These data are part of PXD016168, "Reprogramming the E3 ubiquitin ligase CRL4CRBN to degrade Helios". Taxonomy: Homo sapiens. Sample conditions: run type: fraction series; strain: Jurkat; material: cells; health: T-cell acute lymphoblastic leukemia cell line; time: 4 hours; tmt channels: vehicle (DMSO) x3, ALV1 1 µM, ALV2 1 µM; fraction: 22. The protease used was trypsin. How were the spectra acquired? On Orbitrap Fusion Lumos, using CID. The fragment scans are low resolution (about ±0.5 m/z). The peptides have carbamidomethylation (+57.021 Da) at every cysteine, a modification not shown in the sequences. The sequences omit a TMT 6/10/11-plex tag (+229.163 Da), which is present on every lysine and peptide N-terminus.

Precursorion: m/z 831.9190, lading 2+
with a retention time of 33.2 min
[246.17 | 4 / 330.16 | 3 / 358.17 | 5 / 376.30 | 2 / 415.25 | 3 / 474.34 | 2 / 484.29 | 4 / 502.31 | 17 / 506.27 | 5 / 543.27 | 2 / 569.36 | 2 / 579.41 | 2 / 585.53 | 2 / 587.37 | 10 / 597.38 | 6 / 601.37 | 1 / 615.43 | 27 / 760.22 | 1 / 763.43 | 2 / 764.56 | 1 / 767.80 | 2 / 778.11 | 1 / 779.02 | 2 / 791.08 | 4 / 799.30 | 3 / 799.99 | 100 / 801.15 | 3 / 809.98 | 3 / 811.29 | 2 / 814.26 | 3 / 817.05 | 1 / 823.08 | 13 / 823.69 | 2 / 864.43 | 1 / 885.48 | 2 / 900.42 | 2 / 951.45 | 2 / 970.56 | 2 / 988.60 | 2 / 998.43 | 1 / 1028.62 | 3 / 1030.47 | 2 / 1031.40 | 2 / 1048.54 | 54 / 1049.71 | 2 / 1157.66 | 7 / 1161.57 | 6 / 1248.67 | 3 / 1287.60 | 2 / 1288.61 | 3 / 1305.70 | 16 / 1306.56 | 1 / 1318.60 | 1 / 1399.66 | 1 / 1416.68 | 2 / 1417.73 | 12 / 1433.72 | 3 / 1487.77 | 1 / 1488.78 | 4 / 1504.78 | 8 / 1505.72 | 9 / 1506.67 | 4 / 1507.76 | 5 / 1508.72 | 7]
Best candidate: QGSIPSTQEMEAR, probability 99%
Precursor error: -0.7 ppm; Share of listed intensity explained: 51%; Bond coverage: 9 of 12; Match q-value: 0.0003; From protein: Abscission/NoCut checkpoint regulator (ZFYVE19, Q96K21); Location: 211-223; Neutral mass: 1661.823 Da; Residues the ladder does not order: P5-T7, M10-E11
Labelled peaks:
246.17: y2
330.16: a1
415.25: b2
474.34: a3
484.29: b3-H2O
502.31: b3
506.27: y4
587.37: a4
597.38: b4-H2O
615.43: b4
763.43: y6
764.56: y6 isotope
823.08: p-H2O 2+
900.42: b7
1028.62: b8
1048.54: y9
1049.71: y9 isotope
1157.66: b9
1161.57: y10
1248.67: y11
1305.70: y12
1306.56: y12 isotope
1399.66: b11-H2O
1417.73: b11
1488.78: b12